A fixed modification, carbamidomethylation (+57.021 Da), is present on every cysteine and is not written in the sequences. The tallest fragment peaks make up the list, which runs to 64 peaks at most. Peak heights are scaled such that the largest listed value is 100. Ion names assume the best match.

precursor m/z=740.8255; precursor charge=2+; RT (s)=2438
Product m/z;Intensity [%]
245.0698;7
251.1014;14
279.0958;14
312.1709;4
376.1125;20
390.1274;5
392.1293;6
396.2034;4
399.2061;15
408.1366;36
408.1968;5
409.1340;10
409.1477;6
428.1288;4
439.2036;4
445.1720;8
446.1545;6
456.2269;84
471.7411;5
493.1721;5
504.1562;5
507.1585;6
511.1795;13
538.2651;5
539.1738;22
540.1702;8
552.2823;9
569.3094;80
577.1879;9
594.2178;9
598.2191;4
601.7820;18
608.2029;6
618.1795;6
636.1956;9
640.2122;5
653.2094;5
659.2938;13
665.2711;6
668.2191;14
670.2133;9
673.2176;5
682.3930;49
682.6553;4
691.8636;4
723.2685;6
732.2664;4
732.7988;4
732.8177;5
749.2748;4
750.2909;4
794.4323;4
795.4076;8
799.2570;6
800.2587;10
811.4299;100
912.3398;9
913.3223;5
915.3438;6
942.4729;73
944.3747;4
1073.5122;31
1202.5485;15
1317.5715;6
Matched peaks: 251.1014: a2; 279.0958: b2; 312.1709: y2; 376.1125: int(DEM); 390.1274: b3-H2O; 392.1293: int(EMM); 399.2061: y3; 408.1366: b3; 439.2036: y4-NH3; 456.2269: y4; 471.7411: y8²⁺; 511.1795: a4; 539.1738: b4; 552.2823: y5-NH3; 569.3094: y5; 601.7820: y10²⁺; 659.2938: y11²⁺; 670.2133: b5; 682.3930: y6; 799.2570: b6; 811.4299: y7; 912.3398: b7; 942.4729: y8; 1073.5122: y9; 1202.5485: y10; 1317.5715: y11
Peptide call: YDEMMELLGSHR, 99%
Modified residues: none | Share of listed intensity explained: 74% | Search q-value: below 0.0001 | Measured neutral mass: 1479.636 Da | Residues whose order the peaks leave open: H11-R12

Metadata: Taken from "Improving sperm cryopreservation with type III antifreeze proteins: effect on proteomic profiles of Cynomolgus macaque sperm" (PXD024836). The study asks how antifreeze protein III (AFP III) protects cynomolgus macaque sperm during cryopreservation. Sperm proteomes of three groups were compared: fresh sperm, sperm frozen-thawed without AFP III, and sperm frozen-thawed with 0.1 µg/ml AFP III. Sample details: organism: Macaca fascicularis; material: sperm. Cleavage enzyme: trypsin. Acquired on timsTOF Pro.